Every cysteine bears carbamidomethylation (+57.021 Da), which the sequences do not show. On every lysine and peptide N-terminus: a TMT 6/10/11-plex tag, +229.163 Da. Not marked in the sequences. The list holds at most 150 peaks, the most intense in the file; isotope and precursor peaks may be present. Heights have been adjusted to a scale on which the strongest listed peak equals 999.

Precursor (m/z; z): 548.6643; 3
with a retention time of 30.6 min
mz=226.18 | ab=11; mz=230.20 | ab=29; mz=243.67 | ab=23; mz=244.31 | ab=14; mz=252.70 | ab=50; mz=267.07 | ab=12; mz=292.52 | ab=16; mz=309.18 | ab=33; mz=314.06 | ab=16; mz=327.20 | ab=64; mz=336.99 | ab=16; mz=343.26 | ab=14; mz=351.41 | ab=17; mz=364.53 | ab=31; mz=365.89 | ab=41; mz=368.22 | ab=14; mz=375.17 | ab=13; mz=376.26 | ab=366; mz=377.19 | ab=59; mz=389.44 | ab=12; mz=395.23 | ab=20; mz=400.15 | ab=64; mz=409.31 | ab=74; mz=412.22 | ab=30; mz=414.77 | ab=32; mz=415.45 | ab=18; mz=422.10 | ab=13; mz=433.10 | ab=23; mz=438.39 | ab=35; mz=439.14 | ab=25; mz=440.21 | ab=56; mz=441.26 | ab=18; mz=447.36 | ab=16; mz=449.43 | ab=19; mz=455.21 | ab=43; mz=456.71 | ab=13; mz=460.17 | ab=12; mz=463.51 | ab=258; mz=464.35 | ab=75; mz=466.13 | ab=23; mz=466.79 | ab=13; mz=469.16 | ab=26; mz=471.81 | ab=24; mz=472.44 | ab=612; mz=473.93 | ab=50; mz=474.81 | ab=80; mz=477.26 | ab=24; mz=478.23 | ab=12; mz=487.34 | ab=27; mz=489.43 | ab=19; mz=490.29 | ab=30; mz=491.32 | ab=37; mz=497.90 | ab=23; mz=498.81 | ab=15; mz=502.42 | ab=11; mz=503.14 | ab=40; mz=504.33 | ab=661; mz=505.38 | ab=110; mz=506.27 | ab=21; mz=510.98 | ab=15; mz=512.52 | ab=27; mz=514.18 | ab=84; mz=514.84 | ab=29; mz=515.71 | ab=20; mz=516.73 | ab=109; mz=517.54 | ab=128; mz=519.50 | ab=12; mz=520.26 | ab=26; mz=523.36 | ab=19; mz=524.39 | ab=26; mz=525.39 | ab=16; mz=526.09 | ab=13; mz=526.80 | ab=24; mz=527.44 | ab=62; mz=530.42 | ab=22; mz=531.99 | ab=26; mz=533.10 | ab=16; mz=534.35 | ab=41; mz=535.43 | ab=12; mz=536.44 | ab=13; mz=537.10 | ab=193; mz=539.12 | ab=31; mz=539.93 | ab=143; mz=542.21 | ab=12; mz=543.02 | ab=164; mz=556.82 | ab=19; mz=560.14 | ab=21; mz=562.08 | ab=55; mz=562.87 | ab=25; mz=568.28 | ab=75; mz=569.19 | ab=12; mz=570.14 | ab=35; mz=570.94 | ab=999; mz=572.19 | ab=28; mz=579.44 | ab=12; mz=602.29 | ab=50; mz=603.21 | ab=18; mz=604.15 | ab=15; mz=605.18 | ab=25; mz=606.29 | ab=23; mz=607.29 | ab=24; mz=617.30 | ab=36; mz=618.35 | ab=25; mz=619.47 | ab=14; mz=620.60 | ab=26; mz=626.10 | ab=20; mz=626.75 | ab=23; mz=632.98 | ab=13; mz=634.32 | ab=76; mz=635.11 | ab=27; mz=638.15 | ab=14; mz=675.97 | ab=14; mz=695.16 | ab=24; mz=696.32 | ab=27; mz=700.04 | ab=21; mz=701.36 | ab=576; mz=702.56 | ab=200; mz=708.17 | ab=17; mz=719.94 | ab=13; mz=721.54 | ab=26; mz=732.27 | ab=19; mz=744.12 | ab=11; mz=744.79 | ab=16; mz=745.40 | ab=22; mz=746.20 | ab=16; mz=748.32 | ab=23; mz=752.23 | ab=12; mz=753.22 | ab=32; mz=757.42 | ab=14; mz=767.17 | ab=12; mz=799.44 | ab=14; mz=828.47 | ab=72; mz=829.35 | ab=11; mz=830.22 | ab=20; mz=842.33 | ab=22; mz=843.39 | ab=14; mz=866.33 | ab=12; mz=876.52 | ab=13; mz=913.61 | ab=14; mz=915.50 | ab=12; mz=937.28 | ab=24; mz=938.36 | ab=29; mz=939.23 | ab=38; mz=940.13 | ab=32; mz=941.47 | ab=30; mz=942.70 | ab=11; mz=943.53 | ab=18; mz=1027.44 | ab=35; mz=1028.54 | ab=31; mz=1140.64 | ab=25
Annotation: 376.26 y1 +K; 504.33 y2 +Q; 472.44 y6++; 602.29 b4; 701.36 b5 +V; 514.18 b8++ +PDN; 1140.64 b9 +I; 570.94 b9++; 463.51 y6-H2O++; 517.54 a3; 543.02 precursor-H2O+++; 377.19 y1 M+1; 505.38 y2 M+1; 603.21 b4 M+1; 702.56 b5 M+1
Candidate: TITGVPDNIQK
Chance of being right: 0.95
Other possibilities: none
Elemental formula: C67[13C]8H128N16[15N]2O22; Explained intensity: 53%; Precursor neutral mass: 1642.971 Da; Order taken from the database: T1-G4, P6-N8

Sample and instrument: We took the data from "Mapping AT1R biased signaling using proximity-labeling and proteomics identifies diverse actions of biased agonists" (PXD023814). This sample is of Homo sapiens origin. Conditions of this sample: material: cells (streptavidin-enriched proximity-labeled proteins); genotype: doxycycline-inducible AT1R-APEX overexpression; extract: biotin-streptavidin enrichment; method: TMT multiplexed labeling, Orbitrap. The digesting enzyme was trypsin. The experiment used CID for fragmentation. Fragment m/z values are accurate only to about 0.5.